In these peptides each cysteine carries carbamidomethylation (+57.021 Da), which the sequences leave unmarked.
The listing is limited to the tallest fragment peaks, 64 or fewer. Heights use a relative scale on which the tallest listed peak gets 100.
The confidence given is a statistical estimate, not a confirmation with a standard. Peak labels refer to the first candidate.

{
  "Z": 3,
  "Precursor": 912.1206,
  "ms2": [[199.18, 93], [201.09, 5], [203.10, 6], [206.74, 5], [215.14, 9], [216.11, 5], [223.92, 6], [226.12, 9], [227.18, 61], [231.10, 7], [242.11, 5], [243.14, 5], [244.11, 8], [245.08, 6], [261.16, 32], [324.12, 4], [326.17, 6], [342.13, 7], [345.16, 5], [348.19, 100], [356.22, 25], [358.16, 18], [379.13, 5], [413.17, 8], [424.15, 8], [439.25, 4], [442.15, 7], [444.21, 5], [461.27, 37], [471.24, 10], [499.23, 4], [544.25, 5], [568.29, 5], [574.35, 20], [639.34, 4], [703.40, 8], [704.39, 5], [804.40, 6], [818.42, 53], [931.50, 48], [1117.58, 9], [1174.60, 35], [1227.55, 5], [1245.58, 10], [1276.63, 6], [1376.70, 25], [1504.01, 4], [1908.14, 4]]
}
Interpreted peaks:
261.16: y2
348.19: y3
461.27: y4
574.35: y5
703.40: y6
818.42: y7
931.50: y8
1117.58: y9
1174.60: y10
1376.70: y12
227.18: b2
356.22: b3
804.40: b7
1245.58: b11
439.25: b4-H2O
568.29: b5-H2O
639.34: b6-H2O
1227.55: b11-H2O
199.18: a2
201.09: internal EA
203.10: internal TT
215.14: internal TI
216.11: internal GW-CO
231.10: internal ET
244.11: internal GW
245.08: internal DE
345.16: internal TGW
358.16: internal LDE
442.15: internal ED[-18.0106]NT
471.24: internal LDEL
What it could be:
#1 LLETEAFED[-18.0106]NTITTGWLDELISNK | 0.55
#2 LLETEAFE[-18.0106]DNTITTGWLDELISNK | 0.10
#3 LLETE[-18.0106]AFEDNTITTGWLDELISNK | 0.10
#4 LLETEAFEDNT[-18.0106]ITTGWLDELISNK | 0.10
These differ only in where the modification sits.
Neutral mass: 2733.340 Da

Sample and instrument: Source species: Sordaria macrospora. The sample: material: mycelium, biotin affinity-enriched proteins; medium: Biomalt maize medium. The peptides come from proteins digested with trypsin. Instrument | Q Exactive HF. Fragment peaks have been charge-reduced to 1+ wherever their charge could be determined.